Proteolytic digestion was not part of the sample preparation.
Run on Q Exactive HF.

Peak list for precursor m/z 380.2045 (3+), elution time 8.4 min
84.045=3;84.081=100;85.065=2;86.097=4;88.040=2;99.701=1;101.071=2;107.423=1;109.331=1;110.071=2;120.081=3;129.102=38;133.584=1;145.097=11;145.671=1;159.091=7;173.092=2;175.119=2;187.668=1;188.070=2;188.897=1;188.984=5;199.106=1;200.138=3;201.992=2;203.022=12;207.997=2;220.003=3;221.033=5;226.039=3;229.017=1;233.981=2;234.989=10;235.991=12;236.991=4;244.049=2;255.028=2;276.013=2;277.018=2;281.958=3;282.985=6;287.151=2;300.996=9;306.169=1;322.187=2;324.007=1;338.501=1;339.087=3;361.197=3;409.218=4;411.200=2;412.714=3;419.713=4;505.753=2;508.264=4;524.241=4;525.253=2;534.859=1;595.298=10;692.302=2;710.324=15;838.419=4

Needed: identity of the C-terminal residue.
W, that is, tryptophan.

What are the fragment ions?
- 361.197: y2
- 508.264: y3
- 595.298: y4
- 710.324: y5
- 838.419: y6
- 419.713: y6++
- 505.753: y8++
- 411.200: y6-NH3++
- 84.081: imm(K-NH3)
- 88.040: imm(D)
- 120.081: imm(F)
- 159.091: imm(W)

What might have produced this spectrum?
1. KTAKDSFRW | high

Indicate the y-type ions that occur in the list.
y2, y3, y4, y5, y6 and y8.

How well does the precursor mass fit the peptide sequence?
The error is -1.2 ppm relative to the theoretical m/z of 380.2050.